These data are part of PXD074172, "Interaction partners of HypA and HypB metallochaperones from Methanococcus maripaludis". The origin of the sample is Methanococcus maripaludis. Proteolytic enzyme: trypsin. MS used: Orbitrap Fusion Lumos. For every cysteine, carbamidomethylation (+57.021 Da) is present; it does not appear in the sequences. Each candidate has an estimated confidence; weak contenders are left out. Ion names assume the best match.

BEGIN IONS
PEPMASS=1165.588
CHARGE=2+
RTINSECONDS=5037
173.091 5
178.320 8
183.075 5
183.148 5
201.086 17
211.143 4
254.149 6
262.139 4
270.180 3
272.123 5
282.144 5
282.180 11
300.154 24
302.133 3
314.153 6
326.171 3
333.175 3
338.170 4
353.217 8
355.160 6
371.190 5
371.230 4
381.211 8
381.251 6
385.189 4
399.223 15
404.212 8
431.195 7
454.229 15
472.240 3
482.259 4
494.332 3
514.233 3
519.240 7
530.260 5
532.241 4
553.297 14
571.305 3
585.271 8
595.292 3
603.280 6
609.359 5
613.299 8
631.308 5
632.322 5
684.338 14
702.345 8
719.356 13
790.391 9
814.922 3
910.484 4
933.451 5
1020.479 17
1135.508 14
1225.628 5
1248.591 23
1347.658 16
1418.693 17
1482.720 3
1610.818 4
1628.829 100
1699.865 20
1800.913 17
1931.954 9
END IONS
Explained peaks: 262.139 -> y2; 333.175 -> y3; 404.212 -> y4; 519.240 -> y5; 632.322 -> y6; 719.356 -> y7; 790.391 -> y8; 933.451 -> y9; 1020.479 -> y10; 1135.508 -> y11; 1248.591 -> y12; 1347.658 -> y13; 1418.693 -> y14; 1628.829 -> y16; 814.922 -> y16 2+; 1699.865 -> y17; 1800.913 -> y18; 1931.954 -> y19; 201.086 -> b2; 300.154 -> b3; 399.223 -> b4; 530.260 -> b5; 631.308 -> b6; 702.345 -> b7; 1610.818 -> y16-H2O; 183.075 -> b2-H2O; 282.144 -> b3-H2O; 381.211 -> b4-H2O; 613.299 -> b6-H2O; 684.338 -> b7-H2O; 173.091 -> a2; 371.230 -> a4; 183.148 -> int(PI-CO); 211.143 -> int(PI); 270.180 -> int(AVV); 282.180 -> int(API); 302.133 -> int(SE(+14.02)A); 353.217 -> int(APIA); 371.190 -> int(LDAA); 381.251 -> int(PIAV); 494.332 -> int(PIAVL); 609.359 -> int(PIAVLD)
Proposed peptide: EAVVMTAPIAVLDSE(+14.02)ASLDAADK (0.90)
Formula: C100H168N24O37S; Monoisotopic mass: 2329.1723 Da; Bond coverage: 19 of 22; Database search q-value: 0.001